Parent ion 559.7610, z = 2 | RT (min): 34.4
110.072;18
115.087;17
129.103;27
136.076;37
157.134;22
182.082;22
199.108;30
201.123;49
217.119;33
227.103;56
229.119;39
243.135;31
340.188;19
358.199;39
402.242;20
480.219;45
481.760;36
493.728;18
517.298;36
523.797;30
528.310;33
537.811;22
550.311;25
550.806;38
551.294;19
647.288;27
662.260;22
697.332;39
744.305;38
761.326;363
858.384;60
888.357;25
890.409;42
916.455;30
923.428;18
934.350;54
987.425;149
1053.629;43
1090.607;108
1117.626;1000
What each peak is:
- a2, 201.12
- b2, 229.12
- y2-H2O, 243.14
- y3-H2O, 340.19
- y3, 358.20
- b5, 647.29
- b6-CH4SO, 697.33
- b6-NH3, 744.31
- b6, 761.33
- b7, 858.38
- y7, 890.41
- b8-CH4SO, 923.43
- b8, 987.43
Possible identities: {"VEM(ox)RDNPEL": "99%"}
Modified residues: oxidation on M3
Elemental formula: C45H75N13O18S
Error: +0.1 ppm
Bond coverage: 5 of 8
Protein match: DNA polymerase kappa (POLK, Q9UBT6)
Protein's organism: Homo sapiens
Measured neutral mass: 1117.507 Da
Order not fixed by the main ion series: V1-E2, M3-D5

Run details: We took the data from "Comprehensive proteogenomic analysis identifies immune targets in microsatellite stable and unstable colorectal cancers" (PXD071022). Derived from Homo sapiens. Sample conditions: material: primary tumor tissue (colon); clinical group: colorectal adenocarcinoma; extract: HLA class I peptides (W6/32 immunoprecipitation). The peptides went into the measurement without being digested by a protease. Acquired on Orbitrap Ascend.